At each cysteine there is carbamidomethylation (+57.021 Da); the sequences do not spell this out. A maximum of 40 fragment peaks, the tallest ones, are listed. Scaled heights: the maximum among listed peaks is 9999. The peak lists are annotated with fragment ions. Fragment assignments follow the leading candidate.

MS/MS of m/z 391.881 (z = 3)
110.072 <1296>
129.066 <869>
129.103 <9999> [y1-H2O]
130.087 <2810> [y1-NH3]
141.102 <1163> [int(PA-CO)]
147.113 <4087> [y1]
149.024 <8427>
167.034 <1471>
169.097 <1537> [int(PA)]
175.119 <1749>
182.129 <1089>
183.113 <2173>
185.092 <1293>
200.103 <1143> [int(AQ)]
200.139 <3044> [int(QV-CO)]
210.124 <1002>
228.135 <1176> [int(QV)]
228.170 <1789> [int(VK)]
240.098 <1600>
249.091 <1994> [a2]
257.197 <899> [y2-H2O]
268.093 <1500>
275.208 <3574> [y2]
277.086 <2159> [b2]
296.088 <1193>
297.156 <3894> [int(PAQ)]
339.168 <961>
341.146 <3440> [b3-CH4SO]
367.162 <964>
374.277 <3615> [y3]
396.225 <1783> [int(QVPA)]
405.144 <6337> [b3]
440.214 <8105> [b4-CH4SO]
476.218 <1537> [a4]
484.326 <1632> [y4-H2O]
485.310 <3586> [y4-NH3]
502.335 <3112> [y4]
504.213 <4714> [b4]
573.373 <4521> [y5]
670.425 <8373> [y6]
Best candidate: M[Oxidation]EQVPAQVKK
Assignment confidence: near certain
Molecular formula: C50H88N14O16S
Calculated mass: 1172.6223 Da
Backbone bonds with an ion: 8 of 9
Protein: Threonylcarbamoyladenosine tRNA methylthiotransferase (CDKAL1, Q5VV42)
Taxon: Homo sapiens
Observed mass: 1172.621 Da
Order not shown by the fragments: M1-E2

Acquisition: Species sampled: Homo sapiens. Experimental condition: strain: HEK293T; material: cells; method: Q Exactive, data-dependent MS/MS. The digestion used trypsin. Dissociation method: HCD.